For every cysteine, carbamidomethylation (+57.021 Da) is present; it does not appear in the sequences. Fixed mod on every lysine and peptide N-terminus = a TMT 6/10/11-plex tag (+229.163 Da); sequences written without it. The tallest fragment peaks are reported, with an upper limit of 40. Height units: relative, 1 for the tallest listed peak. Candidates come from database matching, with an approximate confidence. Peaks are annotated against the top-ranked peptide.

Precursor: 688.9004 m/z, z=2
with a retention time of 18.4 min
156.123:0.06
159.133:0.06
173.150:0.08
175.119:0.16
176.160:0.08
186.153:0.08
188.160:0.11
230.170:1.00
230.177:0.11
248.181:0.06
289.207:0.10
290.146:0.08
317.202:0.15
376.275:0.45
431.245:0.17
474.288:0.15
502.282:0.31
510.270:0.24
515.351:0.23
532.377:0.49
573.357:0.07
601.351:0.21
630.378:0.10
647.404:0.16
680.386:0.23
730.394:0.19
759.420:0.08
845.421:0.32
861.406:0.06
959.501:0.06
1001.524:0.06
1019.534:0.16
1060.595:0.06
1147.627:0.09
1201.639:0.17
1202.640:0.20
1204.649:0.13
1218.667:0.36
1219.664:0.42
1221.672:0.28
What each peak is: 376.275 [y1 +K], 532.377 [y2 +R], 647.404 [y3 +D], 1060.595 [y7], 317.202 [b1 +S], 431.245 [b2 +N], 502.282 [b3 +A], 601.351 [b4 +V], 730.394 [b5 +E], 845.421 [b6 +D], 1001.524 [b7 +R], 515.351 [y2-NH3], 630.378 [y3-NH3], 759.420 [y4-NH3], 289.207 [a1], 474.288 [a3], 573.357 [a4], 680.386 [prec-NH3++], 230.170 [whole tag]
Sequence: SNAVEDRK (firm)
Modifications: only the fixed ones; Chemical formula: C52[13C]8H103N15[15N]2O19; Theoretical neutral mass: 1375.7825 Da; Precursor error: +2.7 ppm; Explained intensity: 60%; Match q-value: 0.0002; From protein: CUGBP Elav-like family member 2 (Celf2, Q9Z0H4); Protein positions: 126-133

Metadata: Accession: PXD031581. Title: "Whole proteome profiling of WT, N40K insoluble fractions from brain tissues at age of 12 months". This sample is of Mus musculus origin. Recorded for this sample: run type: fraction series; material: hippocampus; time: 12 months of age; extract: RIPA-insoluble fraction (8 M urea, 2% SDS); tmt mix: wild type and N40K transgenic; fraction: 30. Digestion was done with trypsin. Mass spectrometer: Q Exactive HF. Fragmentation method: HCD.